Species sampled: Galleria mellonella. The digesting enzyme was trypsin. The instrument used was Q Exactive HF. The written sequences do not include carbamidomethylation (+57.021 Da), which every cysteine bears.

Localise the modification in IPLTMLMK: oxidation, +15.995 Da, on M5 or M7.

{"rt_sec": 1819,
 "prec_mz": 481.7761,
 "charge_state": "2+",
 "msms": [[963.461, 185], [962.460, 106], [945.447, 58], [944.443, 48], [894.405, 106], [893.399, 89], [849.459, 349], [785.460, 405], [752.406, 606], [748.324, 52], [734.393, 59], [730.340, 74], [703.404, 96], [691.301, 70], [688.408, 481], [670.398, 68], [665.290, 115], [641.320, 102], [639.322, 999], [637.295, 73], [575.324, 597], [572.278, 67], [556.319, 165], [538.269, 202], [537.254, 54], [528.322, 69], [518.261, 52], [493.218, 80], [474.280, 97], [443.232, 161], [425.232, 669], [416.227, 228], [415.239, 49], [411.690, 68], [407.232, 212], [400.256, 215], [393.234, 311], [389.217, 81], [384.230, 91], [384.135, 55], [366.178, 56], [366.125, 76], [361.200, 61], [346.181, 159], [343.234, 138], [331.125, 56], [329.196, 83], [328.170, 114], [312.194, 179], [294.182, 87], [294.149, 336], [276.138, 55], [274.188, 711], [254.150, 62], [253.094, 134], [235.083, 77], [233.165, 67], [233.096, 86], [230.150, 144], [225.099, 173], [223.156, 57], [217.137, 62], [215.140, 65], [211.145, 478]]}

The modification lies on M7, hence IPLTMLM(+15.99)K. The evidence from y2 at 294.149, y3 at 407.232 and b5 at 556.319 fits M7 and not M5.

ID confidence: confident, 99%
Peak identities: 211.15 is b2; 230.15 is y2-CH4SO; 276.14 is y2-H2O; 294.15 is y2; 294.18 is internal PLT-H2O; 312.19 is internal PLT; 328.17 is internal LTM-H2O; 343.23 is y3-CH4SO; 346.18 is internal LTM; 393.23 is y7-CH4SO++; 407.23 is y3; 416.23 is y7-H2O++; 425.23 is y7++; 443.23 is internal PLTM; 493.22 is internal TMLM(+15.99); 528.32 is a5; 538.27 is y4; 556.32 is b5; 575.32 is y5-CH4SO; 639.32 is y5; 688.41 is y6-CH4SO; 734.39 is y6-H2O; 752.41 is y6; 785.46 is y7-CH4SO; 849.46 is y7